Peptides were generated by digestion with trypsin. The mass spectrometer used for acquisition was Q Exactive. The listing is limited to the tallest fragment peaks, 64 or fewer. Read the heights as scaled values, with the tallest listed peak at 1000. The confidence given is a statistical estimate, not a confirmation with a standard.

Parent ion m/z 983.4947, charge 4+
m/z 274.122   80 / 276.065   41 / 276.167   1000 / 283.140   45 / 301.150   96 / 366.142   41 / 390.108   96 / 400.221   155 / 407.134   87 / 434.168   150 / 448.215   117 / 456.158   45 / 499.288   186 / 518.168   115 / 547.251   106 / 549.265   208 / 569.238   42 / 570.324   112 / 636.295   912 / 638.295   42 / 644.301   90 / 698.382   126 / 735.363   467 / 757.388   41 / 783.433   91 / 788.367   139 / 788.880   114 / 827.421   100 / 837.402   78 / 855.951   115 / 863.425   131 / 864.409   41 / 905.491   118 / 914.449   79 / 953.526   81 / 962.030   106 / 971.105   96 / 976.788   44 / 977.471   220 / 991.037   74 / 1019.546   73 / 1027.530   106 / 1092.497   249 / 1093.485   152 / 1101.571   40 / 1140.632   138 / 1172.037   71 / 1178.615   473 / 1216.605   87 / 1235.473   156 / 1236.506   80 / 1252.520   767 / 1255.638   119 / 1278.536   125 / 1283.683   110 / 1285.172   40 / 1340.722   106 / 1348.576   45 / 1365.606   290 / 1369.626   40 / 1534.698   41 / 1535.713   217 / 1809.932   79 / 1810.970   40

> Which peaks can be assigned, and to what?
276.167: y2
448.215: y4
549.265: y5
636.295: y6
735.363: y7
863.425: y8
977.471: y9
1092.497: y10
1252.520: y11
1365.606: y12
788.367: y14 2+
301.150: b3
400.221: b4
499.288: b5
570.324: b6
698.382: b7
827.421: b8
914.449: b9
1027.530: b10
1140.632: b11
1255.638: b12
855.951: b17 2+
905.491: b18 2+
962.030: b19 2+
1178.615: b24 2+
1283.683: b26 2+
1235.473: y11-NH3
1348.576: y12-NH3
283.140: b3-H2O
953.526: b19-NH3 2+
274.122: int. IC[Carbamidomethyl]
276.065: int. C[Carbamidomethyl]D
390.108: int. C[Carbamidomethyl]DN
518.168: int. C[Carbamidomethyl]DNQ

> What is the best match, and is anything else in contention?
#1 GKDVVAQESLLDGGNKVVIGGFGDPLIC[Carbamidomethyl]DNQVSTGDTR: firm